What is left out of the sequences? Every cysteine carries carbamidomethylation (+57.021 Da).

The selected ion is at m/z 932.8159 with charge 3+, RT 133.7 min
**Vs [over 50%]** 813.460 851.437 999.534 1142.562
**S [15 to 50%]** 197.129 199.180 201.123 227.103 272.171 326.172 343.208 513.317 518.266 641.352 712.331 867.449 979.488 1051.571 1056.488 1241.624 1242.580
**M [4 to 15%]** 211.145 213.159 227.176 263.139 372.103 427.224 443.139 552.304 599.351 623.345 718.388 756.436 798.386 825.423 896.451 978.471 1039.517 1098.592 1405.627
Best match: DSGPLWAAAAVLVECGTVWGSGVAVAPR, highly likely, 90%
Mods: only the fixed ones
Chemical formula: C125H194N34O37S
Monoisotopic mass: 2795.4065 Da
Error: +6.9 ppm
Intensity explained: 29%
Bond coverage: 9 of 27
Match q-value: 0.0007
Labelled peaks: y10 (999.534) | y9 (813.460) | y3 (343.208) | y2 (272.171) | y5 (513.317) | y11 (1098.592) | y8 (756.436) | b11 (1039.517) | b8 (798.386)

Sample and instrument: The biological material was derived from Homo sapiens. Experimental condition: strain: RT-112; material: cultured cells; genotype: empty vector control; health: urothelial carcinoma; medium: DMEM GlutaMAX with 10% fetal calf serum. The peptides result from digestion with trypsin. Peptides were fragmented with HCD and the spectra were recorded on Q Exactive.